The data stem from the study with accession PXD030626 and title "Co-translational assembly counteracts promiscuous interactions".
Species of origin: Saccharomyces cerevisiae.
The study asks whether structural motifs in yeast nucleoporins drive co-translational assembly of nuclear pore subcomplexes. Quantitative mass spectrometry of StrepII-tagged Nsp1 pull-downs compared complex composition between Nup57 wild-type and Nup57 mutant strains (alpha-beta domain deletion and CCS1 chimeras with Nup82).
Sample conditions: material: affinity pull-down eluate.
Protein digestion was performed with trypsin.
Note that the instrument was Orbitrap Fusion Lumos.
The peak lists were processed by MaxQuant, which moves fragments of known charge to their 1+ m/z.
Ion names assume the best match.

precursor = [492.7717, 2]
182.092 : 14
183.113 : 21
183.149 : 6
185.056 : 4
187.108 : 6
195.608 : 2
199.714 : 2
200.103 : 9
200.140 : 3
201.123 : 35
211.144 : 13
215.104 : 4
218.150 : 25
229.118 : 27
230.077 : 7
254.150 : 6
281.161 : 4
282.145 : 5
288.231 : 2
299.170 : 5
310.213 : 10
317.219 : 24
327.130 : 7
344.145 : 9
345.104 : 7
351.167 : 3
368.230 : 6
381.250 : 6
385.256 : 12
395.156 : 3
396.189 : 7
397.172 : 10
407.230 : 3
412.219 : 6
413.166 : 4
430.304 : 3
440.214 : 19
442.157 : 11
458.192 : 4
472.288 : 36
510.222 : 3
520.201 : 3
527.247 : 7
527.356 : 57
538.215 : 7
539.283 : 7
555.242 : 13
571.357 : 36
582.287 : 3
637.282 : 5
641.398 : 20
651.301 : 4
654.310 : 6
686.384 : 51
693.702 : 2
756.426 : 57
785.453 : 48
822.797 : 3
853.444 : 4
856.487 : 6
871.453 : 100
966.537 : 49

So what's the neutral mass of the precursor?
A neutral mass of 983.529 Da follows from (m/z − 1.00728) × 2.

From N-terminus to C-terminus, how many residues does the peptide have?
Residues: 9.

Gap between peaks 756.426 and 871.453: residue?
Observed 115.027, residue mass 115.027, matched to aspartate (D).

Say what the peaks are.
mz,ion
218.15,y2
317.22,y3
430.30,y4
527.36,y5
641.40,y6
756.43,y7
871.45,y8
229.12,b2
344.15,b3
458.19,b4
555.24,b5
200.14,y2-H2O
853.44,y8-H2O
538.22,b5-NH3
651.30,b6-NH3
201.12,a2
527.25,a5
183.15,int PL-CO
211.14,int PL
230.08,int DN
310.21,int PLV
327.13,int DNP
345.10,int DDN
381.25,int PLVA
440.21,int DNPL
442.16,int DDNP

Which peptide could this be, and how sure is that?
LDDNPLVAK, 99%

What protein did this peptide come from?
Nucleoporin NUP159 (NUP159, P40477), residues 1376 to 1384.

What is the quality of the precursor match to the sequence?
We calculate m/z 492.7717, so the error is +0.1 ppm.